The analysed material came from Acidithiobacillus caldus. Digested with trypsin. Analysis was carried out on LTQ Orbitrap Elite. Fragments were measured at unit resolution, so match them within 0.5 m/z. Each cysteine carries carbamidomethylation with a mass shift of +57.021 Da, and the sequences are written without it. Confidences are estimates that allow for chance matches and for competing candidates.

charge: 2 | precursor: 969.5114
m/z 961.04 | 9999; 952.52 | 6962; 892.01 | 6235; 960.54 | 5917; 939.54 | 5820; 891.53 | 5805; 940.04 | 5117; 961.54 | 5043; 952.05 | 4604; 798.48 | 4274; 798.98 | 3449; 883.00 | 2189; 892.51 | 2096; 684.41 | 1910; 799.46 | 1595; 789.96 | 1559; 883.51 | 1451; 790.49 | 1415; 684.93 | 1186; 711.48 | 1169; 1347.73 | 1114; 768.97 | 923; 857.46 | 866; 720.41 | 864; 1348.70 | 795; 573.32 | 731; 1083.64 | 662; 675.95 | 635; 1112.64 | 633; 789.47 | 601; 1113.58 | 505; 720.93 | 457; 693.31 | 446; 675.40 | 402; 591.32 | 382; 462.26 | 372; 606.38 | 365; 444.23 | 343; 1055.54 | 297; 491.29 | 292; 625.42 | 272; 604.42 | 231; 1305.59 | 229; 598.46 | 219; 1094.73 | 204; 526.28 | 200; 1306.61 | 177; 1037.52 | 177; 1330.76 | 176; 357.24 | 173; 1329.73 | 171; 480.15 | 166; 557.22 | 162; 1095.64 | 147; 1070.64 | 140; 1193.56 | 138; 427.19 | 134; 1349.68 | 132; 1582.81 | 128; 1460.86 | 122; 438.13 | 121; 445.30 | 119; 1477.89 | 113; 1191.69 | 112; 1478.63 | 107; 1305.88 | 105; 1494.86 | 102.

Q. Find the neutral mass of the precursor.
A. Take the m/z, subtract 1.00728, multiply what remains by 2, and you get 1937.008 Da.

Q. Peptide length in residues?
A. 18 residues.

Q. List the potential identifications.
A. NLDVEVRGPGPGRESTVR, probability 99%

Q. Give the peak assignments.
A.
462.26,y4
591.32,y5
1055.54,y10
1112.64,y11
684.41,y13^2+
883.51,b8
1347.73,b13
444.23,y4-H2O
573.32,y5-H2O
1094.73,y11-H2O
675.40,y13-H2O^2+
789.47,y15-H2O^2+
798.48,y15^2+ or a7
960.54,p-H2O^2+
1113.58,y11 isotope
1348.70,b13 isotope

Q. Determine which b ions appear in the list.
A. b8 and b13.

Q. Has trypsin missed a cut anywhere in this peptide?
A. The enzyme failed to cut after R7 and R13, giving a count of 2.

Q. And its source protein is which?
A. Small ribosomal subunit protein uS11 (rpsK, A0A1E7YR44), residues 84 to 101.